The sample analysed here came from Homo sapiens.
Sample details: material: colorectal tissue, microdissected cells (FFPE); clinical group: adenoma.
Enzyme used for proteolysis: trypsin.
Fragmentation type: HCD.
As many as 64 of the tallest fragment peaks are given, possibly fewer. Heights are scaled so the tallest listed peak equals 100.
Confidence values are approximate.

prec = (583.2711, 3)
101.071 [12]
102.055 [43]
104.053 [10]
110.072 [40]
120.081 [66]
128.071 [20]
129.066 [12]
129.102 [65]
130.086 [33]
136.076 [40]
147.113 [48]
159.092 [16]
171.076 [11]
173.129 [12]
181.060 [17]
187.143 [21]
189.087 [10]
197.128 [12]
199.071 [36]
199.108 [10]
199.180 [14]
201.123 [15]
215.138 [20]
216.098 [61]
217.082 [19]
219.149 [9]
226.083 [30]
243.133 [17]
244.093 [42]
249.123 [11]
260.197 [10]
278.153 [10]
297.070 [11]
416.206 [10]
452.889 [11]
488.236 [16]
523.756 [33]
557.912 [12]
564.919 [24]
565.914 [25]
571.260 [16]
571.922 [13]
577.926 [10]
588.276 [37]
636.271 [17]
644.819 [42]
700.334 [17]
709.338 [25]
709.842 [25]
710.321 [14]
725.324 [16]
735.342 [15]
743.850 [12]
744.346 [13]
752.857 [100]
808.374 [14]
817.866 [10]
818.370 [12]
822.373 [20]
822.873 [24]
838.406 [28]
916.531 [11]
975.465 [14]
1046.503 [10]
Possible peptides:
1. NESELEAHLC(+57.02)RMMK: near certain, 99%
Modified residues: carbamidomethylation on C10
Molecular formula: C70H118N22O24S3
Calculated mass: 1746.7851 Da
Precursor error: +3.6 ppm
Backbone bonds with an ion: 10 of 13
Observed mass: 1746.791 Da
Assigned peaks: 147.11: y1 | 278.15: y2 | 725.32: y5 | 838.41: y6 | 975.47: y7 | 488.24: y7^2+ | 1046.50: y8 | 523.76: y8^2+ | 588.28: y9^2+ | 644.82: y10^2+ | 709.34: y11^2+ | 752.86: y12^2+ | 244.09: b2 | 129.10: y1-H2O | 130.09: y1-NH3 | 700.33: y11-H2O^2+ | 743.85: y12-H2O^2+ | 744.35: y12-NH3^2+ | 808.37: y13-H2O^2+ | 226.08: b2-H2O | 216.10: a2 | 189.09: int ES-CO | 199.07: int ES-H2O | 215.14: int EL-CO | 217.08: int ES | 243.13: int EL | 102.06: immonium E | 104.05: immonium M | 110.07: immonium H | 709.84: y11^2+ M+1